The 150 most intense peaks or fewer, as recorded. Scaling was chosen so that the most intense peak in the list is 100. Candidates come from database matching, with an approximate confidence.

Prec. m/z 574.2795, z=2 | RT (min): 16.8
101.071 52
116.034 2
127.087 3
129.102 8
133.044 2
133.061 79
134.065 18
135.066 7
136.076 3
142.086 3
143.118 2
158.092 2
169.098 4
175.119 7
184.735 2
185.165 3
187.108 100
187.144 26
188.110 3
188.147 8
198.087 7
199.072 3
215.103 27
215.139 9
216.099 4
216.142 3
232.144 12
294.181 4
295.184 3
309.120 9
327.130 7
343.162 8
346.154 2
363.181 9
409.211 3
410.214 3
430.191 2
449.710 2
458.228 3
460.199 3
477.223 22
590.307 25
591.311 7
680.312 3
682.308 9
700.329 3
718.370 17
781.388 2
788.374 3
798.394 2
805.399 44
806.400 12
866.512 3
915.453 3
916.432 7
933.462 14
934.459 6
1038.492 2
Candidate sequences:
#1 DVQSQLNMGR - 0.99
Modifications: none; Calculated mass: 1146.5452 Da; Error: -0.6 ppm; Backbone bonds with an ion: 8 of 9; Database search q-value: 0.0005; Species: Homo sapiens; Termini: one end was not made by the enzyme
Fragment assignments: imm Q (101.071), y1-NH3 (158.092), y1 (175.119), a2 (187.108), a2 13C (188.110), int QS-H2O (198.087), b2 (215.103), int QS (216.099), y2 (232.144), b3 (343.162), y3-NH3 (346.154), y3 (363.181), b4 (430.191), y8-H2O^2 (458.228), y4-NH3 (460.199), y4 (477.223), y5 (590.307), y5 13C (591.311), y6 (718.370), y7-NH3 (788.374), y7 (805.399), y7 13C (806.400), y8-H2O (915.453), b8 (916.432), y8 (933.462), y8 13C (934.459)

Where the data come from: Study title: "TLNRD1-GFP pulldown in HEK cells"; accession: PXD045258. organism=Homo sapiens. Sample details: strain: HEK293T; material: cell lysate; genotype: transient expression of GFP-TLNRD1; treatment: GFP-TLNRD1 bait; medium: DMEM with 10% fetal bovine serum; extract: GFP-Trap pulldown. Proteins were digested with trypsin. Fragmentation: HCD; instrument: Orbitrap Fusion Lumos.